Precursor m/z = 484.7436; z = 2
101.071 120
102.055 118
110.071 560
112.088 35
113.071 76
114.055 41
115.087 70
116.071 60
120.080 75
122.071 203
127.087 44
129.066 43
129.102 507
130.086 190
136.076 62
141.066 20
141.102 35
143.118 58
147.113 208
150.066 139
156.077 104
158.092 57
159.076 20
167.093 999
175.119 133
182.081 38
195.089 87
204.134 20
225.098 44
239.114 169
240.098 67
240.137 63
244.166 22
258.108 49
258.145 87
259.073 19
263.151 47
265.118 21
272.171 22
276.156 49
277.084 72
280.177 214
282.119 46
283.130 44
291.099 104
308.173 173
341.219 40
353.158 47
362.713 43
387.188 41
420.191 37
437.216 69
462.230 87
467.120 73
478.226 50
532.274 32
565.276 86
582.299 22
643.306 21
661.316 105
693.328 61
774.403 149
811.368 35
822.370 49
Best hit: H[Carbamidomethyl]LEQQEK, probability 55%; or [Carbamidomethyl]-HLEQQEK, probability 35%
Protein match: Involucrin (IVL, P07476); Protein's organism: Homo sapiens; Neutral mass: 967.473 Da
Fragment matches for the leading candidate: 101.071 = immonium Q, 102.055 = immonium E, 110.071 = immonium H, 129.102 = y1-H2O, 130.086 = y1-NH3, 147.113 = y1, 167.093 = a1, 240.098 = EQ-H2O internal, 258.108 = EQ internal, 258.145 = y2-H2O, 276.156 = y2, 280.177 = a2, 308.173 = b2, 387.188 = y3-NH3, 437.216 = b3, 532.274 = y4, 565.276 = b4, 643.306 = y5-H2O, 661.316 = y5, 693.328 = b5, 774.403 = y6, 822.370 = b6

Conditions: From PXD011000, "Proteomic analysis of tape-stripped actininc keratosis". This sample is of Homo sapiens origin. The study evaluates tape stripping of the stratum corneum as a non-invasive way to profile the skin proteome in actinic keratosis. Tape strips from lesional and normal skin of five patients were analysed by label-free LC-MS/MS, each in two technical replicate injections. Conditions of this sample: material: skin stratum corneum (tape strip); clinical group: actinic keratosis lesion. Digest: trypsin. Spectra were recorded on Q Exactive using HCD fragmentation.